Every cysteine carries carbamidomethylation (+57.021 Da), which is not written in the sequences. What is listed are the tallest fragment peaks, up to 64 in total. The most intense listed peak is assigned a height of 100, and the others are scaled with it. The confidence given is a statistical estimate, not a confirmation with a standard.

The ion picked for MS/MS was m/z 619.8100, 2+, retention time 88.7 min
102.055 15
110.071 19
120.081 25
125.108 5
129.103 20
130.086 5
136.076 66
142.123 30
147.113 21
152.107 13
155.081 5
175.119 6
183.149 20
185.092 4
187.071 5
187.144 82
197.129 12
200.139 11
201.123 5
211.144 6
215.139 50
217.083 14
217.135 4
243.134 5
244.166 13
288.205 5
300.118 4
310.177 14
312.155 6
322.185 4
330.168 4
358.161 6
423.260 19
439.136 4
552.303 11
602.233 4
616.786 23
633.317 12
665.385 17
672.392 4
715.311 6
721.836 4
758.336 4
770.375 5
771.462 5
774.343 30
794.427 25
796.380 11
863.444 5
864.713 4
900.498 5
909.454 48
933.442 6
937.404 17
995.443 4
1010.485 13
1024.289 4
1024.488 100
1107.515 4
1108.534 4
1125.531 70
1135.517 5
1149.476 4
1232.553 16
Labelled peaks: y1+ +K at 147.11, y2+ +Y at 310.18, y3+ +L at 423.26, y4+ +E at 552.30, y5+ +L at 665.39, y6+ +E at 794.43, y7+ +N[Deamidated] at 909.45, y8+ +D at 1024.49, y9+ +T at 1125.53, b2+ +IT at 215.14, b3+ +D at 330.17, y1-H2O+ at 129.10, y1-NH3+ at 130.09, y9-H2O+ at 1107.52, b2-H2O+ at 197.13, b3-H2O+ at 312.16, a2+ at 187.14, internal-TD at 217.08, internal-EL at 243.13, internal-N[Deamidated]EL at 358.16, E immonium at 102.06, Y immonium at 136.08
Proposed peptide: ITDN[Deamidated]ELELYK - 99%
Chemical formula: C55H87N11O21
Theoretical neutral mass: 1237.6078 Da
Mass error: -1.9 ppm
Matched intensity: 62%
Bonds covered: 9 of 9
Protein's organism: Homo sapiens
Order not shown by the fragments: none

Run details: Organism of origin: Homo sapiens. Experimental condition: strain: MCF7; material: cell line. Cleaved with trypsin. Peptide fragmentation: HCD.